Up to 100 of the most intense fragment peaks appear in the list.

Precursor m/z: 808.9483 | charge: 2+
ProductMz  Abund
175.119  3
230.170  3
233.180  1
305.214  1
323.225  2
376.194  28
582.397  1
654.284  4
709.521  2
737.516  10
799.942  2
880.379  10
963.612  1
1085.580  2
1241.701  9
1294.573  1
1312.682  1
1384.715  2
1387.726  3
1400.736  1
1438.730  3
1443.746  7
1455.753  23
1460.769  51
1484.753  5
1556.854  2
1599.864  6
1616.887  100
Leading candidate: [TMTpro]-K[TMTpro]PEYDGGSR - almost certain, 99%
Elemental formula: C58[13C]14H115N15[15N]4O22
Share of listed intensity explained: 60%
Source protein: Titin (TTN, A0A9F5I8Y1)
Protein's organism: Python bivittatus
Observed mass: 1615.882 Da
Assignments:
ion	m/z
precursor	1616.887
y4	376.194
b1	737.516
y8	880.379
b5	1241.701
y6	654.284
y1	175.119
a1	709.521
precursor-H2O^2+	799.942
b3	963.612
tag ion	305.214

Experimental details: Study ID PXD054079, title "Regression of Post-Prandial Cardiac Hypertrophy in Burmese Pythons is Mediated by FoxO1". The sample is from Python bivittatus. Recorded for this sample: material: heart ventricle tissue; mixed: pooled feeding timepoints (TMT multiplex). Peptides were generated by digestion with trypsin. Mass spectrometer used: Q Exactive HF-X. Where isotope peaks gave a fragment's charge, it was converted to its singly charged m/z.